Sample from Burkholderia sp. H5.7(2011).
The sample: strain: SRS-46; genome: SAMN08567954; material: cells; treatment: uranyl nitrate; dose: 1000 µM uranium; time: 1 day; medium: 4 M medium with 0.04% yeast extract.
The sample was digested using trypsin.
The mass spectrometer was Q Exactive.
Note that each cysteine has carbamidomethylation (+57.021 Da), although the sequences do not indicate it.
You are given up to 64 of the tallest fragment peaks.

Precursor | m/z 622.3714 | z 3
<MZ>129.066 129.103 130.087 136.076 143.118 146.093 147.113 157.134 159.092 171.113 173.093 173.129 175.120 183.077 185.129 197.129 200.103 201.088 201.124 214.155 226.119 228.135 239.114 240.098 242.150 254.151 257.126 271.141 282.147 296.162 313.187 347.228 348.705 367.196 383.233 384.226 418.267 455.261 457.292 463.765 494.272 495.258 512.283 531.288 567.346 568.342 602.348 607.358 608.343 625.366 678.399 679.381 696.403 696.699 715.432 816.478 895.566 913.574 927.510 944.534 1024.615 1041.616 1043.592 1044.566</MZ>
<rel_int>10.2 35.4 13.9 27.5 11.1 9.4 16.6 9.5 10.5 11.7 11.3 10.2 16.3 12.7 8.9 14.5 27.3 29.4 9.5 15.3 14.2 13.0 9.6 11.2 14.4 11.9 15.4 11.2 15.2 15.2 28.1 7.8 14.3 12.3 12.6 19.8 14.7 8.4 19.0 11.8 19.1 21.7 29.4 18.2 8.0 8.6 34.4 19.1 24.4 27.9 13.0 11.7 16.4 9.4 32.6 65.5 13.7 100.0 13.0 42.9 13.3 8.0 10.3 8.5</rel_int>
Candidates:
- QLAAQLAQQPTLAIASIK, high
Chemical formula: C83H145N23O25
Calculated mass: 1864.0782 Da
Share of listed intensity explained: 53%
Order not shown by the fragments: Q1-L2, P10-I14, S16-I17
Peak identities: y1-H2O at 129.103 | y1-NH3 at 130.087 | y1 at 147.113 | internal-LA-CO at 157.134 | internal-LA at 185.129 | internal-AQ at 200.103 | y4-NH3 2+ at 201.124 | a2 at 214.155 | internal-QP at 226.119 | b2 at 242.150 | internal-QQ at 257.126 | internal-AAQ at 271.141 | b3-NH3 at 296.162 | b3 at 313.187 | y3 at 347.228 | b4-NH3 at 367.196 | b4 at 384.226 | y4 at 418.267 | y9 2+ at 457.292 | b5-H2O at 494.272 | b5-NH3 at 495.258 | b5 at 512.283 | b6-H2O at 607.358 | b6-NH3 at 608.343 | b6 at 625.366 | b7-H2O at 678.399 | b7-NH3 at 679.381 | b7 at 696.403 | y9-H2O at 895.566 | y9 at 913.574 | y10-NH3 at 1024.615